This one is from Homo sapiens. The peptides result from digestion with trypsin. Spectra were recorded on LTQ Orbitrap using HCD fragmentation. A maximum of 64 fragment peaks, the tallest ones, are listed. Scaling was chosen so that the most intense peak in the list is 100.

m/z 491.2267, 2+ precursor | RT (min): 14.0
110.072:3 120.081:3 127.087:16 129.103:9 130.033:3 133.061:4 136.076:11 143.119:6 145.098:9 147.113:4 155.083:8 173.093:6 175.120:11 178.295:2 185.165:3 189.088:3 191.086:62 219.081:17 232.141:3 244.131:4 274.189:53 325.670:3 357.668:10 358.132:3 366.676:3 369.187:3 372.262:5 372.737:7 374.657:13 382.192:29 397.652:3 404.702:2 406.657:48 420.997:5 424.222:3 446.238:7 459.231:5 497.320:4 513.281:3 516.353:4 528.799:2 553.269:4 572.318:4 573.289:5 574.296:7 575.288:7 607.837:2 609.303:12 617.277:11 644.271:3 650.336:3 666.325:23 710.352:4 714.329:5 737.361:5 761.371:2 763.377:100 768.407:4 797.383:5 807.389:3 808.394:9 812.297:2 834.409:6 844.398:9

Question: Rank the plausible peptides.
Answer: M(+15.99)APGYGDVR
Probability correct: 99%

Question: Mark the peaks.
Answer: 763.377 [y7], 191.086 [a2], 274.189 [y2], 382.192 [y7 2+], 666.325 [y6], 219.081 [b2], 609.303 [y5], 175.120 [y1], 136.076 [imm(Y)], 155.083 [b2-CH4SO], 446.238 [y4], 834.409 [y8], 459.231 [precursor-CH4SO 2+], 644.271 [b7-CH4SO]
Probable co-eluting peptide: M(+15.99)KELGVSTNANYK, 3+, precursor 490.91. Ions: 147.113 [y1], 424.222 [y3], 575.288 [b5], 710.352 [y6], 797.383 [y7]